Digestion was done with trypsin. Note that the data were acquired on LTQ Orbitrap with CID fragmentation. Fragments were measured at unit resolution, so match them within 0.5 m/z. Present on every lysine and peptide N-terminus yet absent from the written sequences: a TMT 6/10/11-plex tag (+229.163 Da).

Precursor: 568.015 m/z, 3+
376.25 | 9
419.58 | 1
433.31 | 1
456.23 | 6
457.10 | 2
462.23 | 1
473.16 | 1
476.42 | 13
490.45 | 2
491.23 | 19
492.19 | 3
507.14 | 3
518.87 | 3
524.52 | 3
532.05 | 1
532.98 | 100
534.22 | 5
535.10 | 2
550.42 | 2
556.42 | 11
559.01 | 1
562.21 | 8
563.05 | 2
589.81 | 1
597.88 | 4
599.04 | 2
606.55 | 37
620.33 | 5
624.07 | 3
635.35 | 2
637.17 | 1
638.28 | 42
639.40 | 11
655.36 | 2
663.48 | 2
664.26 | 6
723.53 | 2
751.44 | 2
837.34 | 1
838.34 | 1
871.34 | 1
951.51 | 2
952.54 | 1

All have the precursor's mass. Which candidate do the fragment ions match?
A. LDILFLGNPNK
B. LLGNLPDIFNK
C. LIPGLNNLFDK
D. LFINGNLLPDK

Which one? C, LIPGLNNLFDK. Counting the matched b and y ions gives 3 for A, 8 for B, 11 for C and 5 for D.

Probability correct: 99%
Peaks accounted for: y1 at 376.25 | y2 at 491.23 | y3 at 638.28 | y6++ at 490.45 | y9++ at 624.07 | b2 at 456.23 | b7 at 951.51 | b7++ at 476.42 | b8++ at 532.98 | b9++ at 606.55 | y3-H2O at 620.33 | parent-H2O+++ at 562.21 | b2 13C at 457.10 | y2 13C at 492.19 | y3 13C at 639.40 | b7 13C at 952.54